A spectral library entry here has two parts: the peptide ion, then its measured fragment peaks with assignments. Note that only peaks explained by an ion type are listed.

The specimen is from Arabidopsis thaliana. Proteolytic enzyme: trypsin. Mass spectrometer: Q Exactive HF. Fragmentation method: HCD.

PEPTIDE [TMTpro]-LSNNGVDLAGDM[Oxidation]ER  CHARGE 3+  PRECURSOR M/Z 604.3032
-----
#1 102.055;25 "imm. E"
#2 158.092;17 "y1-NH3"
#3 175.119;73 "y1"
#4 305.214;66 "tag ion"
#5 387.198;48 "y3-CH4SO"
#6 390.304;19 "a1"
#7 418.298;100 "b1"
#8 505.330;42 "b2"
#9 559.247;58 "y5-CH4SO"
#10 619.373;86 "b3"
#11 623.245;51 "y5"
#12 630.284;65 "y6-CH4SO"
#13 694.282;36 "y6"
#14 733.415;24 "b4"
#15 743.366;34 "y7-CH4SO"
#16 790.437;88 "b5"
#17 858.393;85 "y8-CH4SO"
#18 922.389;23 "y8"
#19 1004.533;23 "b7"
-----
Match probability: 0.99

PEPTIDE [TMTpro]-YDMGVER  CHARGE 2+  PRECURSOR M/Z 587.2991
-----
#1 102.055;9 "imm. E"
#2 104.054;4 "imm. M"
#3 112.087;9 "imm. R-NH3"
#4 136.076;12 "imm. Y"
#5 158.092;12 "y1-NH3"
#6 175.119;68 "y1"
#7 287.135;9 "y2-NH3"
#8 304.096;5 "internal-DMG"
#9 304.161;4 "y2"
#10 305.214;14 "tag ion"
#11 460.253;7 "y4"
#12 468.278;6 "b1"
#13 574.269;4 "y5-NH3"
#14 583.305;28 "b2"
#15 591.292;100 "y5"
#16 689.293;5 "y6-NH3"
#17 706.318;7 "y6"
#18 714.346;6 "b3"
#19 771.367;28 "b4"
#20 870.435;8 "b5"
-----
Match probability: 0.99